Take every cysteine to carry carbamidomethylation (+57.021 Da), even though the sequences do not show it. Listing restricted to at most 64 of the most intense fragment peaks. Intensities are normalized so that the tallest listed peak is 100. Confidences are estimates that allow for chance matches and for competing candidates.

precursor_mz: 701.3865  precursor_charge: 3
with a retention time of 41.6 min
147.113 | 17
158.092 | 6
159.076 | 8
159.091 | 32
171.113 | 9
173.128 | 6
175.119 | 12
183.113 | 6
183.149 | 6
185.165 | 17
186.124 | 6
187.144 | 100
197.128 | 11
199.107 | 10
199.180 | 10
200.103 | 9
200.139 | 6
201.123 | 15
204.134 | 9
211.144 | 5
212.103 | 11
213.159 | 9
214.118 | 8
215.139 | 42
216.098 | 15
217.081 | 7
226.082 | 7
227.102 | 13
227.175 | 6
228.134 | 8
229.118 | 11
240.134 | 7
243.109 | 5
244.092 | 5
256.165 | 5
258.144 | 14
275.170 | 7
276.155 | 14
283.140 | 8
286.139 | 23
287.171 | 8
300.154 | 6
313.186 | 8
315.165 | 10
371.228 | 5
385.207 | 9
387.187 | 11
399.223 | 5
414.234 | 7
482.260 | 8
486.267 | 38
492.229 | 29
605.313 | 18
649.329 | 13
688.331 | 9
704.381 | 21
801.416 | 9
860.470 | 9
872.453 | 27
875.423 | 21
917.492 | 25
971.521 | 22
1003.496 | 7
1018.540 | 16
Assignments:
- 147.113: y1
- 183.113: b2-NH3
- 200.139: b2
- 214.118: GGV internal
- 216.098: TGG internal
- 256.165: GVV internal
- 258.144: y2-H2O
- 276.155: y2
- 300.154: DIA internal
- 313.186: GGVV internal
- 315.165: TGGV internal
- 371.228: VLTG internal
- 387.187: y3-H2O
- 399.223: DIAV internal
- 486.267: b9++
- 492.229: y4
- 605.313: y5
- 688.331: b6
- 704.381: y6
- 801.416: b7
- 860.470: y8
- 872.453: b8
- 917.492: y9
- 971.521: b9
- 1018.540: y10
Suggested sequence: KAMLEDIAVLTGGVVISEEK
Reliability: 0.99
Not ruled out: n/a
Chemical formula: C92H160N22O31S
Bond coverage: 13 of 19
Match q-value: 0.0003
Measured neutral mass: 2101.138 Da

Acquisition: Cleavage enzyme: trypsin. Measured on Q Exactive (HCD).